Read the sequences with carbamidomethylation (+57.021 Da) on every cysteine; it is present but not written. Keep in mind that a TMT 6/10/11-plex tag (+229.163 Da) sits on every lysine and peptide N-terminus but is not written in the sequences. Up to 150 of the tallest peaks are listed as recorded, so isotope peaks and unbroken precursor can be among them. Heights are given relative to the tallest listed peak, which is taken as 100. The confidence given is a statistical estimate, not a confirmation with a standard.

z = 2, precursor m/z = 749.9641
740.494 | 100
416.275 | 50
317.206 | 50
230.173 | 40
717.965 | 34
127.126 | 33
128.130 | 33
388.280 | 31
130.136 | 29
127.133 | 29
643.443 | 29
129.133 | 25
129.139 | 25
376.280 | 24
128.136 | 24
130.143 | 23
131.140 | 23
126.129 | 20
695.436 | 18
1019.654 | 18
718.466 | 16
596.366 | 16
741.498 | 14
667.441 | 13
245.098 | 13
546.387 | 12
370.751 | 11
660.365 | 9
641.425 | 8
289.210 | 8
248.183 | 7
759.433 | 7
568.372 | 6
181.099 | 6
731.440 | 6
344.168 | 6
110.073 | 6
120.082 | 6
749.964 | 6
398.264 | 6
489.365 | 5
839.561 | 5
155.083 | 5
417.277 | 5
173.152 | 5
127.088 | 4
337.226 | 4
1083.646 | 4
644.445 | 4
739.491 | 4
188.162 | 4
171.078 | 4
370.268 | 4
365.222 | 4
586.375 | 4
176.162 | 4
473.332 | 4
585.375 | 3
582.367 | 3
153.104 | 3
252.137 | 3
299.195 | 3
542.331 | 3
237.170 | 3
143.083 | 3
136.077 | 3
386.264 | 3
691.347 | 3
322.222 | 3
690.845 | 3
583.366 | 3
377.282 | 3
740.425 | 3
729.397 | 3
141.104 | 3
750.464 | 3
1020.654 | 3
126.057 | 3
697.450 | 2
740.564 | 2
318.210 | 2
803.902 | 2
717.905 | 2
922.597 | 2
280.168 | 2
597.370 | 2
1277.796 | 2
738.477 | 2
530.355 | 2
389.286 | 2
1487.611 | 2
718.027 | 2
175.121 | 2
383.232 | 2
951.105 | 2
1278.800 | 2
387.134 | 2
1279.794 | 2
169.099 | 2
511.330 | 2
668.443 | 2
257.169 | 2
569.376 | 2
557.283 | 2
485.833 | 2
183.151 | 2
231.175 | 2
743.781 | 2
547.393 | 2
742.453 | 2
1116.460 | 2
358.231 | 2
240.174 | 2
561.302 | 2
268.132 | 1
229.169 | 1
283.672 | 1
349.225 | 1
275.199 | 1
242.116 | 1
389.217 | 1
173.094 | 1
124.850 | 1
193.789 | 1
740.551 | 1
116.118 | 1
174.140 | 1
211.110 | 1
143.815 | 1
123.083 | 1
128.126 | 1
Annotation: 376.280 [y1], 489.365 [y2], 546.387 [y3], 643.443 [y4], 740.494 [y5], 370.751 [y5++], 839.561 [y6], 1083.646 [y8], 542.331 [y8++], 317.206 [b1], 416.275 [b2], 660.365 [b4], 759.433 [b5], 922.597 [y7-CH4SO], 1019.654 [y8-CH4SO], 398.264 [b2-H2O], 596.366 [b4-CH4SO], 695.436 [b5-CH4SO], 289.210 [a1], 388.280 [a2], 731.440 [a5], 717.965 [prec-CH4SO++], 749.964 [prec++], 127.088 [PG-CO internal], 155.083 [PG internal], 245.098 [PM[Oxidation] internal], 252.137 [PPG internal], 344.168 [VPM[Oxidation] internal], 365.222 [PPGI internal], 230.173 [tag ion], 126.129 [reporter], 127.126 [reporter], 127.133 [reporter], 128.126 [reporter], 128.130 [reporter], 128.136 [reporter], 129.133 [reporter], 129.139 [reporter], 130.136 [reporter], 130.143 [reporter], 131.140 [reporter], 231.175 [tag ion 13C], 318.210 [b1 13C], 377.282 [y1 13C], 389.286 [a2 13C], 417.277 [b2 13C], 547.393 [y3 13C], 597.370 [b4-CH4SO 13C], 644.445 [y4 13C], 718.466 [prec-CH4SO++ 13C], 741.498 [y5 13C], 750.464 [prec++ 13C], 1020.654 [y8-CH4SO 13C]
Best match: SVPM[Oxidation]VPPGIK - confident, 99%
Mods: oxidation on M4
Calculated monoisotopic mass: 1497.8995 Da
Mass error: +9.5 ppm
Matched intensity: 80%
Bond coverage: 8 of 9
Neutral mass: 1497.914 Da
Residues the ladder does not order: P3-M4

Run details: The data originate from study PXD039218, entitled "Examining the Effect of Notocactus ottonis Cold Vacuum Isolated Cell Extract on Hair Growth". Recorded for this sample: organism: Mus musculus; material: skin; treatment: vehicle (propylene glycol, ethanol, water); time: 1 week; fraction: 4. The peptides come from proteins digested with trypsin. Instrument = Q Exactive; fragmentation = HCD.